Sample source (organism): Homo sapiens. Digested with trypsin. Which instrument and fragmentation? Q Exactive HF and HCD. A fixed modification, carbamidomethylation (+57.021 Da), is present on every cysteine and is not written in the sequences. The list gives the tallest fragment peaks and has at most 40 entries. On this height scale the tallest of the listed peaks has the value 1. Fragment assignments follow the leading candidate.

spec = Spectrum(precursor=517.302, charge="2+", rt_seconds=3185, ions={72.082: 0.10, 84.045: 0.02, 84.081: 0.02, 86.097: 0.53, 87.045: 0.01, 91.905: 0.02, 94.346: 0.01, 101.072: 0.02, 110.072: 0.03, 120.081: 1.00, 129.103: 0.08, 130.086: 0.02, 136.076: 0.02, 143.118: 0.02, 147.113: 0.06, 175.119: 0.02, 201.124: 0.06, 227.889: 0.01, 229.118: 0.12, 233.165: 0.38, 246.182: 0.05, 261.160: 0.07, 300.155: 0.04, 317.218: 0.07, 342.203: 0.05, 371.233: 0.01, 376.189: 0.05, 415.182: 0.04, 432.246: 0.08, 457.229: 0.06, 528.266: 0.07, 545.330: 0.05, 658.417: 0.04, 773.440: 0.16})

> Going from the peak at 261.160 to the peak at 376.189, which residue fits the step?
Gap of 115.029 observed, consistent with residue mass 115.027 for aspartate (D).

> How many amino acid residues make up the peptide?
9 residues.

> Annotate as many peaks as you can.
147.113 is y1, 246.182 is y2, 317.218 is y3, 432.246 is y4, 545.330 is y5, 658.417 is y6, 773.440 is y7, 261.160 is b2, 376.189 is b3, 129.103 is y1-H2O, 130.086 is y1-NH3, 233.165 is a2, 201.124 is internal-LD-CO, 229.118 is internal-LD, 300.155 is internal-IDA, 342.203 is internal-LDI, 457.229 is internal-DIID, 72.082 is imm V, 84.081 is imm K-NH3, 86.097 is imm L/I, 120.081 is imm F

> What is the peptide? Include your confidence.
FLDIIDAVK
Probability: 99%

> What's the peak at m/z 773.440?
The peak at m/z 773.440 belongs to y7, i.e. the last 7 residues (DIIDAVK), charge 1+.

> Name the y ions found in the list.
y1, y2, y3, y4, y5, y6 and y7.

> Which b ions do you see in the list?
b2 and b3.